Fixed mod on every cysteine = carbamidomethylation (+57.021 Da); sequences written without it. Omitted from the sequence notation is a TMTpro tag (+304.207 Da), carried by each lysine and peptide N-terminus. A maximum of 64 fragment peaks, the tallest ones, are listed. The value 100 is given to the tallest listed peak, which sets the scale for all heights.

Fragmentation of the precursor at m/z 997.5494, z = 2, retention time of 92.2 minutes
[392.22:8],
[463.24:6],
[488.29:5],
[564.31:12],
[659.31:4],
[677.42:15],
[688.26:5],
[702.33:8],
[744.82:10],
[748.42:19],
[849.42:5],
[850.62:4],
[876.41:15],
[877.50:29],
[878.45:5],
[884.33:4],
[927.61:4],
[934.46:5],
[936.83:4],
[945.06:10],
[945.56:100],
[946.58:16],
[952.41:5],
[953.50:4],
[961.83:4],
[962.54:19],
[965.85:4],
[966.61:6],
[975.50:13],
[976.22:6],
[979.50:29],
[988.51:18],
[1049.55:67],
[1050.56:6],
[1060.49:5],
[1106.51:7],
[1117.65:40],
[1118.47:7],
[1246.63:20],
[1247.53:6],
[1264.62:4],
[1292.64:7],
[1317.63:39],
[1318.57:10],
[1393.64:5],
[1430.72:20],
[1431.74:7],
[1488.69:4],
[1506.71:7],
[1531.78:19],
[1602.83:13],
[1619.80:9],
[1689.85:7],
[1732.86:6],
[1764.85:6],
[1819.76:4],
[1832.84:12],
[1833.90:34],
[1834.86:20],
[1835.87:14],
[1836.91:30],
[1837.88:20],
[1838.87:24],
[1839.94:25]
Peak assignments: 488.29 -> y4, 702.33 -> y6 +TL, 945.56 -> y8 +GW, 1060.49 -> y9 +D, 1117.65 -> y10 +G, 1246.63 -> y11 +E, 1317.63 -> y12 +A, 1430.72 -> y13 +L, 1531.78 -> y14 +T, 1602.83 -> y15 +A, 392.22 -> b1 +S, 463.24 -> b2 +A, 564.31 -> b3 +T, 677.42 -> b4 +L, 748.42 -> b5 +A, 877.50 -> b6 +E, 934.46 -> b7 +G, 1049.55 -> b8 +D, 1106.51 -> b9 +G, 1292.64 -> b10 +W, 1393.64 -> b11 +T, 1506.71 -> b12 +L, 1619.80 -> b13 +L, 1732.86 -> b14 +I, 927.61 -> y8-H2O, 1488.69 -> b12-H2O, 849.42 -> a6, 1264.62 -> a10, 988.51 -> precursor-H2O^2+, 878.45 -> b6 isotope, 946.58 -> y8 isotope, 1050.56 -> b8 isotope, 1118.47 -> y10 isotope, 1247.53 -> y11 isotope, 1318.57 -> y12 isotope, 1431.74 -> y13 isotope
Proposed sequence: SATLAEGDGWTLLISR
Confidence in the match: firm
PTMs: only the fixed ones | Formula: C82[13C]7H145N21[15N]2O28 | Mass error: +1.9 ppm | Matched intensity: 62% | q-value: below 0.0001 | From protein: Putative ATPase (KY5_1602, A0A291Q4D4) | Measured neutral mass: 1993.084 Da | Order taken from the database: S15-R16

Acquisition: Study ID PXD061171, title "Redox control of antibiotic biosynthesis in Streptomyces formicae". The sample is from Streptomyces formicae. Recorded for this sample: material: whole-cell biomass; medium: SFM agar; time: 5 days growth. Protein digestion was performed with trypsin. The peptide ions were fragmented by CID; the mass spectrometer was Orbitrap Eclipse. Fragments were measured at unit resolution, so match them within 0.5 m/z.